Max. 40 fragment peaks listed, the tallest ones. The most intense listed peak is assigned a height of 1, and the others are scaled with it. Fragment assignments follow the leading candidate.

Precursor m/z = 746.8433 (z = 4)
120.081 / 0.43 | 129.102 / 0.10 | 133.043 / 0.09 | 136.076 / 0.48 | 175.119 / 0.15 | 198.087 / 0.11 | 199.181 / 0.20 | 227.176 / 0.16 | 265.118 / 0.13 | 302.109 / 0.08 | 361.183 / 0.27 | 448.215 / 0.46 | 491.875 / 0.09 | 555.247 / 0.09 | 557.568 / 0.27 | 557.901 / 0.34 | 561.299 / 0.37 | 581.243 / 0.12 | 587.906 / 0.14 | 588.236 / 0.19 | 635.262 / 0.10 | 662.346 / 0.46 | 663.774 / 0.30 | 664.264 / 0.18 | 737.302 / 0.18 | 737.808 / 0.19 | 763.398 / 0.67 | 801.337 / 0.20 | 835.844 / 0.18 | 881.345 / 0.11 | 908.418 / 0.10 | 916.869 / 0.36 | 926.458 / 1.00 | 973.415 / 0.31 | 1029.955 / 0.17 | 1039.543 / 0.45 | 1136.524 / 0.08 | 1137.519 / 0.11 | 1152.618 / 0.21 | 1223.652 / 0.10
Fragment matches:
y1 +R 175.119
y3 +GE 361.183
y4 +S 448.215
y5 +I 561.299
y6 +T 662.346
y7 +T 763.398
y8 +Y 926.458
y9 +L 1039.543
y10 +L 1152.618
b10^2 555.247
b11^2 +C(cam) 635.262
b12^2 +G 663.774
b13^2 +F 737.302
b13^3 491.875
b14^2 +Q 801.337
b15^2 +C(cam) 881.345
b15^3 587.906
b16^2 +A 916.869
b17^2 +L 973.415
b18^2 +L 1029.955
internal LL-28 199.181
internal LL 227.176
internal YT 265.118
Imm-F 120.081
Imm-C(cam) 133.043
Imm-Y 136.076
b15^3 isotope 588.236
b13^2 isotope 737.808
Matches:
1) HDDKLQDGAEC(cam)GFQC(cam)ALLYTTISGER (confidence 0.99)
Chemical formula: C125H194N36O45S2
Calculated monoisotopic mass: 2983.3440 Da
Mass error: +0.0 ppm
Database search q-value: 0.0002

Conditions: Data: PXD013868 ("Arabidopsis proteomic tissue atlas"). Biological source: Arabidopsis thaliana. Sample details: strain: Columbia-0; genotype: wild type. The peptides result from digestion with trypsin. These are HCD spectra acquired on Q Exactive HF.